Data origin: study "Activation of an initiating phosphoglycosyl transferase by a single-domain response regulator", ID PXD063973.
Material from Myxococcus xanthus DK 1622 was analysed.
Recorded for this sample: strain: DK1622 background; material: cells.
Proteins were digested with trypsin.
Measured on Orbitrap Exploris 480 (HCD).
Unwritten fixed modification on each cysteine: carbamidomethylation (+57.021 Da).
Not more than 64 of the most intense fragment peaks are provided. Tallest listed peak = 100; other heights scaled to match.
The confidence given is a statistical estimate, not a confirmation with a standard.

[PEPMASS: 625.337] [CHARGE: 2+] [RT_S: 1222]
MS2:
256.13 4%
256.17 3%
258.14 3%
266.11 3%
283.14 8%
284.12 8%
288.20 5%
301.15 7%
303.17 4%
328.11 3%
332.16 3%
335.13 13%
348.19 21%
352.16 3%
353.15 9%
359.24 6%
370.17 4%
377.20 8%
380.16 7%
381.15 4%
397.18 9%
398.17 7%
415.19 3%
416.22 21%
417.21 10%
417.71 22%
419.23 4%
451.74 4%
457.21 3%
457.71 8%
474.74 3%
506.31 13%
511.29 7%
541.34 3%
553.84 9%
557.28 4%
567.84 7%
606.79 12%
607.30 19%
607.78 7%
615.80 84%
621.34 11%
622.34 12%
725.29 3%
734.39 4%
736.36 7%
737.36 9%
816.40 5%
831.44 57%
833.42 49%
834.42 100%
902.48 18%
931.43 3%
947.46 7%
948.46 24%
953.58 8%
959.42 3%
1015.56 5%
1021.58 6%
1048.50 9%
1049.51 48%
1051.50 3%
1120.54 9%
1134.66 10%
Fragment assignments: 734.39 (y7), 831.44 (y8 +P), 416.22 (y8++), 902.48 (y9 +A), 451.74 (y9++), 1015.56 (y10 +I), 348.19 (b3 +YAI), 419.23 (b4 +A), 258.14 (y2-NH3)
Putative peptide: YAIAPGTAMVQK (prob. 0.60)